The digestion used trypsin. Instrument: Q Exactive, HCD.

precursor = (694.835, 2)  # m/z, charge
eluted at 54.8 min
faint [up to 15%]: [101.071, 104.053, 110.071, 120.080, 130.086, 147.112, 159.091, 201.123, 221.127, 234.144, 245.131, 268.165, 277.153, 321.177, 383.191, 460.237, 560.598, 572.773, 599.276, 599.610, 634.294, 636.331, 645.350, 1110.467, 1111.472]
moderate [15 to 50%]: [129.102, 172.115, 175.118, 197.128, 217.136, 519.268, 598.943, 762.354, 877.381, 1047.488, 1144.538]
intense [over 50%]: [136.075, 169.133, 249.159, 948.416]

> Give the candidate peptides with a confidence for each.
MLPVADQDQCIR
Probability correct: 0.99

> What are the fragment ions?
  948.416 y8
  217.136 a2
  175.118 y1
  1144.538 y10
  762.354 y6
  519.268 y4
  1047.488 y9
  877.381 y7
  572.773 y10++
  104.053 M immonium
  101.071 Q immonium
  268.165 int(PVA)
  245.131 b2
  383.191 int(PVAD)
  634.294 y5

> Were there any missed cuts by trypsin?
None present.

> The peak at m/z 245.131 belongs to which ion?
m/z 245.131: b2, the first 2 residues (ML), charge 1+.

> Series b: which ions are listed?
b2.

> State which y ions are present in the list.
y1, y4, y5, y6, y7, y8, y9 and y10.